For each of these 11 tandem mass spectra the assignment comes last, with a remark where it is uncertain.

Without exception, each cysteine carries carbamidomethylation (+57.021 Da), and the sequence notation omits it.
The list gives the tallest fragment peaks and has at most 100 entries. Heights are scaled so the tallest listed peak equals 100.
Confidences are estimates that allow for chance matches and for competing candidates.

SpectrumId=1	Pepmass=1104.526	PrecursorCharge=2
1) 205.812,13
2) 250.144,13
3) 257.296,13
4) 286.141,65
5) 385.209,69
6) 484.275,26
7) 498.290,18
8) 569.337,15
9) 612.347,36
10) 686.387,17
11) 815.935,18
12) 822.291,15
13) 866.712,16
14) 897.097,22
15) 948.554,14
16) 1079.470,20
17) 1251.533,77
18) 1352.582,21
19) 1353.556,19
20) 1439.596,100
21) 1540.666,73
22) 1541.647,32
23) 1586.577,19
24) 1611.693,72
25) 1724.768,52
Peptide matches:
1. VDAVVLATSTGDFCCPATAPR | firm
Modified residues: only the fixed ones; Molecular formula: C93H150N26O32S2; Monoisotopic mass: 2207.0351 Da; Share of listed intensity explained: 72%; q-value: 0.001; Protein: Beta-ketoacyl-[acyl-carrier-protein] synthase III (fabH, Q9HYR2); Location: 72-92; Neutral mass: 2207.037 Da
Peak annotations:
612.347	y6
1079.470	y9 +FCC
1251.533	y11 +GD
1352.582	y12 +T
1439.596	y13 +S
1540.666	y14 +T
1611.693	y15 +A
1724.768	y16 +L
286.141	b3 +VDA
385.209	b4 +V
484.275	b5 +V

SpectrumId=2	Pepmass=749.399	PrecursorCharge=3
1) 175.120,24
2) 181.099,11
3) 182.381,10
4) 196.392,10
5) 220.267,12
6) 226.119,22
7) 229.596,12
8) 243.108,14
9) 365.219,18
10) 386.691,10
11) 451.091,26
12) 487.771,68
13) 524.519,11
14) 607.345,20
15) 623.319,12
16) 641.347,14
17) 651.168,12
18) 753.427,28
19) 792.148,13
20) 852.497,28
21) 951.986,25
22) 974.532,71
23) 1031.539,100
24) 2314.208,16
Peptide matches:
1. LGQNQVLVESFGPQAAELFAK | good
Modified residues: none; Molecular formula: C102H160N26O31; Monoisotopic mass: 2245.1743 Da; Share of listed intensity explained: 48%; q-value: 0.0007; Protein: Glutamine--fructose-6-phosphate aminotransferase [isomerizing] (glmS, Q9HT25); Location: 273-293; Neutral mass: 2245.175 Da
Peak annotations:
365.219	y3 +FAK
607.345	y5 +EL
974.532	y9
487.771	y9++
753.427	b7
852.497	b8 +V
623.319	b6-NH3
226.119	PQ internal
243.108	QN internal

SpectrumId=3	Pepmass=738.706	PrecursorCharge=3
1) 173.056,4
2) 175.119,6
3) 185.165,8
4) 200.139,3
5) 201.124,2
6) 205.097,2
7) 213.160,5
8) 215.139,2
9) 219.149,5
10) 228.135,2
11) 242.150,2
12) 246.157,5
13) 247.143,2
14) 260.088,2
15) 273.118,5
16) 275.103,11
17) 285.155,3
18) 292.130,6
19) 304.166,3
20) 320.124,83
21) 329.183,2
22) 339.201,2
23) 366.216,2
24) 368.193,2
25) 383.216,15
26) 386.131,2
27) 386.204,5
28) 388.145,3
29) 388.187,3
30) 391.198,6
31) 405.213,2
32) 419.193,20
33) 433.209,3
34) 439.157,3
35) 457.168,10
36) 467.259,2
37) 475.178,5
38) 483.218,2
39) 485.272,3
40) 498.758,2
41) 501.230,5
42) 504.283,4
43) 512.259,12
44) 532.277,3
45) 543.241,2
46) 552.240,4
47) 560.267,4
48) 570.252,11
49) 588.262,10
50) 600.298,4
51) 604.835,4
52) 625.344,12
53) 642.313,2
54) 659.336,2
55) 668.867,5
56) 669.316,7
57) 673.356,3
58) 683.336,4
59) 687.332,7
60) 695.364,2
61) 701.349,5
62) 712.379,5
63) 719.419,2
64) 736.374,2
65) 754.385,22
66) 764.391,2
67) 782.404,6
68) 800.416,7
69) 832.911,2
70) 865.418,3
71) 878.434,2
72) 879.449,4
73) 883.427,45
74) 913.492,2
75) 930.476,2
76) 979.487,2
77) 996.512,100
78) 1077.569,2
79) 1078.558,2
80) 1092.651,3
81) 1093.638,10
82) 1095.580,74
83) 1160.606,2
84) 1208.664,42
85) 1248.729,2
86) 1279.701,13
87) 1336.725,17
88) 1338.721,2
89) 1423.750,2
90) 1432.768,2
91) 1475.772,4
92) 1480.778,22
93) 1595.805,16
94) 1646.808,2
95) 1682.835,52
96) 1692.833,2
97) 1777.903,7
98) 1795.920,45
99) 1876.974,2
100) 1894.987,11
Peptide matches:
1. DGFVLSDGSGALVLEELEHAR | firm
Modified residues: none; Molecular formula: C96H152N26O34; Monoisotopic mass: 2213.0964 Da; Share of listed intensity explained: 79%; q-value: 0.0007; Neutral mass: 2213.096 Da
Peak annotations:
175.119	y1 +R
246.157	y2 +A
383.216	y3 +H
512.259	y4 +E
625.344	y5 +L
754.385	y6 +E
883.427	y7 +E
996.512	y8 +L
498.758	y8++
1095.580	y9 +V
1208.664	y10 +L
604.835	y10++
1279.701	y11 +A
1336.725	y12 +G
668.867	y12++
1423.750	y13 +S
712.379	y13++
1480.778	y14 +G
1595.805	y15 +D
1682.835	y16 +S
1795.920	y17 +L
1894.987	y18 +V
173.056	b2 +DG
320.124	b3 +F
419.193	b4 +V
532.277	b5 +L
304.166	y5-H2O++
736.374	y6-H2O
865.418	y7-H2O
433.209	y7-H2O++
979.487	y8-NH3
1077.569	y9-H2O
1078.558	y9-NH3
832.911	y16-H2O++
1777.903	y17-H2O
1876.974	y18-H2O
292.130	a3
391.198	a4
504.283	a5
185.165	VL-CO internal
201.124	LS internal
205.097	GF internal
213.160	VL internal
219.149	FV-CO internal
242.150	GAL internal
247.143	FV internal
260.088	SDG internal
273.118	GSGA internal
329.183	SGAL internal

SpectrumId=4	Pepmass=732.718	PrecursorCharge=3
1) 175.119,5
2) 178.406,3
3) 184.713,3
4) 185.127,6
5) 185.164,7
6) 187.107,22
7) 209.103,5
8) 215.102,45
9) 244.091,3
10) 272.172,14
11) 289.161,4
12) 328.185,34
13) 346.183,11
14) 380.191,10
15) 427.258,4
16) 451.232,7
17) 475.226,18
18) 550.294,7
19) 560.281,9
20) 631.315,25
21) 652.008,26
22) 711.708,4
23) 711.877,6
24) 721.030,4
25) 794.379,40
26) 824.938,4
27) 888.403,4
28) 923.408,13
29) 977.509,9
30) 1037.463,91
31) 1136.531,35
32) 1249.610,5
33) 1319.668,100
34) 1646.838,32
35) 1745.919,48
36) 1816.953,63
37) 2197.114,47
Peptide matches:
1. LEHAVVLDPVRQEEFTASR | good
Modified residues: none; Molecular formula: C96H154N28O31; Monoisotopic mass: 2195.1335 Da; Share of listed intensity explained: 46%; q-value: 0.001; Protein: Nus factor SuhB (suhB, Q9HXI4); Location: 113-131; Neutral mass: 2195.132 Da
Peak annotations:
175.119	y1 +R
1319.668	y11
1646.838	y14 +VLD
1745.919	y15 +V
1816.953	y16 +A
977.509	y17++ +H
652.008	y17+++
380.191	b3 +LEH
451.232	b4 +A
550.294	b5 +V
475.226	y8-H2O++
328.185	VLD internal

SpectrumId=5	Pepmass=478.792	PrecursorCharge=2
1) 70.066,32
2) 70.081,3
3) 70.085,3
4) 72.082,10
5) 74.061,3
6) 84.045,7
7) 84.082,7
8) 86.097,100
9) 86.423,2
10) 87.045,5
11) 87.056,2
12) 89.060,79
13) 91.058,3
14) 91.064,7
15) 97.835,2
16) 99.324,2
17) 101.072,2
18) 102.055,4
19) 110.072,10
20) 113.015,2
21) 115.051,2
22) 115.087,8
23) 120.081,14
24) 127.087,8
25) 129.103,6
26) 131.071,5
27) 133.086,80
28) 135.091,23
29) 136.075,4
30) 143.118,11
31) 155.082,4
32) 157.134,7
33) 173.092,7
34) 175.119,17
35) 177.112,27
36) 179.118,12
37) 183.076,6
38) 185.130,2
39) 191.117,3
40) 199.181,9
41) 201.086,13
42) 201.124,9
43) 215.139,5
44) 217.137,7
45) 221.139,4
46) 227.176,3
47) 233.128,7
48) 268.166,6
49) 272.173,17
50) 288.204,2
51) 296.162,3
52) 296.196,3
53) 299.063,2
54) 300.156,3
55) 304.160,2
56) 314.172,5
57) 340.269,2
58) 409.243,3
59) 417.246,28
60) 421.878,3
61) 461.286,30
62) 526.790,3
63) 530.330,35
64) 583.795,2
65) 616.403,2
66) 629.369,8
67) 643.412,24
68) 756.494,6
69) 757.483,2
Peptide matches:
1. EALLILER | firm
Modified residues: none; Molecular formula: C43H77N11O13; Monoisotopic mass: 955.5702 Da; Share of listed intensity explained: 33%; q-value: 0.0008; Neutral mass: 955.569 Da
Peak annotations:
175.119	y1 +R
304.160	y2 +E
417.246	y3 +L
530.330	y4 +I
643.412	y5 +L
756.494	y6 +L
201.086	b2 +EA
314.172	b3 +L
183.076	b2-H2O
296.162	b3-H2O
409.243	b4-H2O
102.055	a1
173.092	a2
84.045	imm E-H2O
86.097	imm L/I

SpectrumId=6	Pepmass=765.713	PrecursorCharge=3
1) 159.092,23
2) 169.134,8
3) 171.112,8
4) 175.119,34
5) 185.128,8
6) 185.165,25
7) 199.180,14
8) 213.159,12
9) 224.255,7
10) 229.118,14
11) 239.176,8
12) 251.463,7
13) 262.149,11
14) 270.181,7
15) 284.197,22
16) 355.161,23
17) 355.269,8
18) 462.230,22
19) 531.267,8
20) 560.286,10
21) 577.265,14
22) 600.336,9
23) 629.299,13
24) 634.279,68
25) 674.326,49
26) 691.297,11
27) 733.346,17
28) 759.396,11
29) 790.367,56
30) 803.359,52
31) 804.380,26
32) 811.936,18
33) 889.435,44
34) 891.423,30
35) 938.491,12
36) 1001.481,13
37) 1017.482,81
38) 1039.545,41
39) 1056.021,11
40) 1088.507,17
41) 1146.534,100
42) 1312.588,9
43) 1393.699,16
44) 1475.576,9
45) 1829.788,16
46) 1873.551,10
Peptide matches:
1. ALLERPEETPAADVESPWER | good
Modified residues: none; Molecular formula: C100H155N27O35; Monoisotopic mass: 2294.1179 Da; Share of listed intensity explained: 37%; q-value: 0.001; Neutral mass: 2294.117 Da
Peak annotations:
175.119	y1 +R
674.326	y5
803.359	y6 +E
1017.482	y8 +DV
1088.507	y9 +A
1056.021	y18++
185.128	b2 +AL
938.491	b8
1039.545	b9 +T
1393.699	b13
560.286	b10-NH3++
355.161	PAAD internal
159.092	imm W

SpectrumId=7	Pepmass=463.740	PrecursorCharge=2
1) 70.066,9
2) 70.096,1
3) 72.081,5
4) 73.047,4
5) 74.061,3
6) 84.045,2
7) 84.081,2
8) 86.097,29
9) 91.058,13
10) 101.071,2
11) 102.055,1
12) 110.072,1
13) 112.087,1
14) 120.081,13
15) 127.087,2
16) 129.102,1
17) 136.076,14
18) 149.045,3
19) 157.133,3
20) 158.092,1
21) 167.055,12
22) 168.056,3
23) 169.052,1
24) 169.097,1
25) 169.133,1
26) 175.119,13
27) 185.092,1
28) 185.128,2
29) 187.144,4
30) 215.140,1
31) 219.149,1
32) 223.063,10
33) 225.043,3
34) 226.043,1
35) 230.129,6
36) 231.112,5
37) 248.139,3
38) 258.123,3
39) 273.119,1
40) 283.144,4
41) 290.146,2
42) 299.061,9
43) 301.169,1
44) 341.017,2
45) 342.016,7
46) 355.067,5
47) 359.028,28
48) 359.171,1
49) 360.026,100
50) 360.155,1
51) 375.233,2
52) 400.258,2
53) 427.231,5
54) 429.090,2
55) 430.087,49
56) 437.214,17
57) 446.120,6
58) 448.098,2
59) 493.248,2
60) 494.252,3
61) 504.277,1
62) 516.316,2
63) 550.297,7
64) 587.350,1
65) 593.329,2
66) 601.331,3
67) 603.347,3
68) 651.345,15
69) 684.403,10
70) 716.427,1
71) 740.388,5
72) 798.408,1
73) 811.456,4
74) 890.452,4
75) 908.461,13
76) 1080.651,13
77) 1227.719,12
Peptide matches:
1. QFTIFDR | firm
Modified residues: none; Molecular formula: C43H63N11O12; Monoisotopic mass: 925.4658 Da; Share of listed intensity explained: 22%; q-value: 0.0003; Protein: Polyphosphate:AMP phosphotransferase (PA3455, Q9HYF1); Location: 357-363; Neutral mass: 925.465 Da
Peak annotations:
175.119	y1 +R
290.146	y2 +D
437.214	y3 +F
550.297	y4 +I
651.345	y5 +T
798.408	y6 +F
158.092	y1-NH3
273.119	y2-NH3
258.123	b2-H2O
359.171	b3-H2O
360.155	b3-NH3
101.071	a1
248.139	a2
74.061	imm T
84.045	imm Q-NH3
86.097	imm L/I
112.087	imm R-NH3
120.081	imm F

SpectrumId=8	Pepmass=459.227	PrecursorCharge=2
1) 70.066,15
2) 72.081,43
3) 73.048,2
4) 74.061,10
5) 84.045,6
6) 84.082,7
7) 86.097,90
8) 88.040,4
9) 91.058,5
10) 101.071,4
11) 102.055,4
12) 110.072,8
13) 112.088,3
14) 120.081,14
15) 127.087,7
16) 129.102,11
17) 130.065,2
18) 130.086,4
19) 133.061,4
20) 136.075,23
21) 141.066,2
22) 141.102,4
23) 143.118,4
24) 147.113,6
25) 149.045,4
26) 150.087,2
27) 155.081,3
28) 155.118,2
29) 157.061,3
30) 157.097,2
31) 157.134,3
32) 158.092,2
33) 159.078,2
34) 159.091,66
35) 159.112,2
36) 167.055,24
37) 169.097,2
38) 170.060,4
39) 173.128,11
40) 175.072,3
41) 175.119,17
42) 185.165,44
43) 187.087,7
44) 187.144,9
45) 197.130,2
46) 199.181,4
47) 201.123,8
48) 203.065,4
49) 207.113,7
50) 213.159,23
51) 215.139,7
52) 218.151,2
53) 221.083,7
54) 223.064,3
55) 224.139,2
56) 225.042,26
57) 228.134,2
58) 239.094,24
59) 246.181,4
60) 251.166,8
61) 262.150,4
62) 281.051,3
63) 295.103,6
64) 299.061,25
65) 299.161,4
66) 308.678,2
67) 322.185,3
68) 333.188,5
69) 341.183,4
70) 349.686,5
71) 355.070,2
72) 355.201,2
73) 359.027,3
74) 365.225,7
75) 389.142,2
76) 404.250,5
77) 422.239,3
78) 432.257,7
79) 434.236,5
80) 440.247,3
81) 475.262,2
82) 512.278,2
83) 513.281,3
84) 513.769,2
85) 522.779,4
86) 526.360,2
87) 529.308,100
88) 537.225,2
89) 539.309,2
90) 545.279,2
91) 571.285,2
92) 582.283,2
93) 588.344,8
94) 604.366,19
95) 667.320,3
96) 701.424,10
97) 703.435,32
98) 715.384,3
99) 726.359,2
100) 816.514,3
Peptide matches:
1. SDWPGVTR | fair
Neutral mass: 916.439 Da
Peak annotations:
175.119	y1 +R
432.257	y4 +GVT
529.308	y5 +P
715.384	y6 +W
203.065	b2 +SD
389.142	b3 +W
158.092	y1-NH3
512.278	y5-NH3
349.686	y6-NH3++
175.072	a2
70.066	imm P
72.081	imm V
74.061	imm T
88.040	imm D
112.088	imm R-NH3
159.091	imm W

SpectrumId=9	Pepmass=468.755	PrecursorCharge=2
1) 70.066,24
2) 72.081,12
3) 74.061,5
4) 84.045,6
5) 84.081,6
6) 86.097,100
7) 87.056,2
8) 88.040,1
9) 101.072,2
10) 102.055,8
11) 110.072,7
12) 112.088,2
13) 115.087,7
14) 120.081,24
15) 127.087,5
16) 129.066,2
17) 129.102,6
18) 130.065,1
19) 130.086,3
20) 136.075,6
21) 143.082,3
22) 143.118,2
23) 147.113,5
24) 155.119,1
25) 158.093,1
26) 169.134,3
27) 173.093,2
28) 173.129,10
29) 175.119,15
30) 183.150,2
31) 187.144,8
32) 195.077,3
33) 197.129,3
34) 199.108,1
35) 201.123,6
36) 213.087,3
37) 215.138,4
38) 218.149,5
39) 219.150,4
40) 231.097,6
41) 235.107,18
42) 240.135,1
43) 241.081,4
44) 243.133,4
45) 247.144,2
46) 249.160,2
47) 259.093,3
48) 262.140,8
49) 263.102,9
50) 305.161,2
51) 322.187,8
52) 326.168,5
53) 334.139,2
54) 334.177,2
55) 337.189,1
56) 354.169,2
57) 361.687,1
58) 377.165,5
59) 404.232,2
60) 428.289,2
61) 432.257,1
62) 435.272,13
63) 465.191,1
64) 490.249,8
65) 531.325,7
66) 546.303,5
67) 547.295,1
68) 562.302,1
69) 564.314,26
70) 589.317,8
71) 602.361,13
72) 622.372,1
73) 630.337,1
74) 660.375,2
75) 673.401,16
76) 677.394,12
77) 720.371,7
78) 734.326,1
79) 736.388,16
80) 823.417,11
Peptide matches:
1. LSFVLDDK | firm
Modified residues: none; Molecular formula: C43H69N9O14; Monoisotopic mass: 935.4964 Da; Share of listed intensity explained: 42%; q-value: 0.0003; Protein: Recombination-associated protein RdgC (rdgC, Q9HYX7); Location: 240-247; Neutral mass: 935.495 Da
Peak annotations:
147.113	y1 +K
262.140	y2 +D
377.165	y3 +D
490.249	y4 +L
589.317	y5 +V
736.388	y6 +F
823.417	y7 +S
201.123	b2 +LS
129.102	y1-H2O
130.086	y1-NH3
173.129	a2
334.177	SFV internal
72.081	imm V
84.081	imm K-NH3
86.097	imm L/I
88.040	imm D
120.081	imm F

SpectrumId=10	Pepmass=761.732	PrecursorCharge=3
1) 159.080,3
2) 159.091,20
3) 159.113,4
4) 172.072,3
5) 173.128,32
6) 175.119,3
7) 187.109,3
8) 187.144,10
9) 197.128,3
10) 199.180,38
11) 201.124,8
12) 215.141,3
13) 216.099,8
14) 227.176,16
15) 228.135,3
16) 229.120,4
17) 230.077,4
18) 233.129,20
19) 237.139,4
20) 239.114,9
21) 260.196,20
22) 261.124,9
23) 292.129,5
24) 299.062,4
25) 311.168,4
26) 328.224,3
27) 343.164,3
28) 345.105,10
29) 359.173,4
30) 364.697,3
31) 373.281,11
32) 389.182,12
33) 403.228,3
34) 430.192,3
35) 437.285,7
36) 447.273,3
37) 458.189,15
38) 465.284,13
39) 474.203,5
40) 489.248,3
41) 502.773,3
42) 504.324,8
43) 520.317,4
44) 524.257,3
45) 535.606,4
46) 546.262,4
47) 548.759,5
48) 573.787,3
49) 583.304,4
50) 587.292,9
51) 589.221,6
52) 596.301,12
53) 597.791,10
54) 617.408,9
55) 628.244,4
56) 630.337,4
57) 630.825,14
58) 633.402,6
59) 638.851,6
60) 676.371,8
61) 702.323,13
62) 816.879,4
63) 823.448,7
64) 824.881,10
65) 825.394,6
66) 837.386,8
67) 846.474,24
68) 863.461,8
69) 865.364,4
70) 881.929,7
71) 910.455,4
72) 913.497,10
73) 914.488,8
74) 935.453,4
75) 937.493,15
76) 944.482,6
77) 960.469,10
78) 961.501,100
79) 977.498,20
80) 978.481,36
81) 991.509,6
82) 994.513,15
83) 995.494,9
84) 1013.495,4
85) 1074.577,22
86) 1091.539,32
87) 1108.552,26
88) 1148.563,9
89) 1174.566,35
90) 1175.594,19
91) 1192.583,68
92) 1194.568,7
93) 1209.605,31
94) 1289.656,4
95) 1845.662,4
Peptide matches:
1. IITHPNFNGNTLDNDIMLIK | firm
Modified residues: none; Molecular formula: C101H163N27O31S; Monoisotopic mass: 2282.1729 Da; Share of listed intensity explained: 63%; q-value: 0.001; Protein: Trypsin (P00761); Location: 78-97; Neutral mass: 2282.174 Da
Peak annotations:
260.196	y2 +IK
373.281	y3 +L
187.144	y3++
504.324	y4 +M
617.408	y5 +I
846.474	y7 +ND
961.501	y8 +D
1074.577	y9 +L
978.481	y17++
227.176	b2 +II
328.224	b3 +T
465.284	b4 +H
676.371	b6 +PN
823.448	b7 +F
937.493	b8 +N
994.513	b9 +G
1108.552	b10 +N
1209.605	b11 +T
944.482	y8-NH3
447.273	b4-H2O
403.228	b7-H2O++
977.498	b9-NH3
489.248	b9-NH3++
1091.539	b10-NH3
546.262	b10-NH3++
1192.583	b11-NH3
596.301	b11-H2O++
824.881	b15-H2O++
825.394	b15-NH3++
881.929	b16-NH3++
199.180	a2
437.285	a4
172.072	NG internal
197.128	IT-H2O internal
201.124	LD-CO internal
215.141	IT internal
216.099	NT internal
229.120	LD internal
230.077	DN internal
239.114	TH internal
343.164	LDN internal
345.105	DND internal
359.173	PNF internal
458.189	LDND internal
474.203	NDIM internal

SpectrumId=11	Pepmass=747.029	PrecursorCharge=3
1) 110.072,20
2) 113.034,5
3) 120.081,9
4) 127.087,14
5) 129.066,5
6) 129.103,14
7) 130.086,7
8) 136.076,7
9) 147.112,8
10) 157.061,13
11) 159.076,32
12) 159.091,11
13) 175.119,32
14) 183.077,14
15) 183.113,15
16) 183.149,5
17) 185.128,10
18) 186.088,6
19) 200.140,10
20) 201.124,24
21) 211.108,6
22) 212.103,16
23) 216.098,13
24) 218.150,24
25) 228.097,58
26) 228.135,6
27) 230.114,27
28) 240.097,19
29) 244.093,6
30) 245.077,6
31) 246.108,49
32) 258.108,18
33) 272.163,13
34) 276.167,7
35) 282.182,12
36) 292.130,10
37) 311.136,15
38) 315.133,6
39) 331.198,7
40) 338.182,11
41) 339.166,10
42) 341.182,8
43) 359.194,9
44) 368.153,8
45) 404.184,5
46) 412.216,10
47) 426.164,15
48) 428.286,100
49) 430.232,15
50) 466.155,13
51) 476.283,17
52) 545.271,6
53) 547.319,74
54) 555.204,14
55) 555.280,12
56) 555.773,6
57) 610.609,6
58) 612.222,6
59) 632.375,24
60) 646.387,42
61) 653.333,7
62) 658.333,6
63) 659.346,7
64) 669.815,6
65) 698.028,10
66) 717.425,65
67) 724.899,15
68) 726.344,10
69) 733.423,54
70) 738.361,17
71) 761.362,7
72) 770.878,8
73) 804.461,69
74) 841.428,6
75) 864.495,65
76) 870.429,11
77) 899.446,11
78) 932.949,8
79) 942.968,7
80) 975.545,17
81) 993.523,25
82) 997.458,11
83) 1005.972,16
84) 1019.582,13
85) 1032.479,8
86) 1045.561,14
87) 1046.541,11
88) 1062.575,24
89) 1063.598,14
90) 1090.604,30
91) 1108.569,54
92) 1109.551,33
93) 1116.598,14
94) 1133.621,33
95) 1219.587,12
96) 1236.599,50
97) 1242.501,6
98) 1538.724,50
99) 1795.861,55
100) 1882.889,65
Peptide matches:
1. EVQSGSLSLNDYDFQRPGAR | good
Modified residues: none; Molecular formula: C95H147N29O34; Monoisotopic mass: 2238.0665 Da; Share of listed intensity explained: 19%; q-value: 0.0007; Protein: Type VI secretion system spike protein VgrG1b (vgrG1b, Q9I737); Location: 221-240; Neutral mass: 2238.065 Da
Peak annotations:
175.119	y1 +R
1109.551	y9
555.280	y9++
669.815	y11++ +ND
726.344	y12++ +L
1538.724	y13 +S
1795.861	y16 +GSL
1882.889	y17 +S
1005.972	y18++ +Q
997.458	b18++
761.362	y13-NH3++
932.949	y17-H2O++
211.108	b2-H2O
339.166	b3-H2O
201.124	a2
120.081	imm F
136.076	imm Y

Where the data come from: Species: Pseudomonas aeruginosa BWHPSA046. Proteins were digested with trypsin. Spectra were acquired on Q Exactive Plus. Note that fragments of known charge are reported as if singly charged.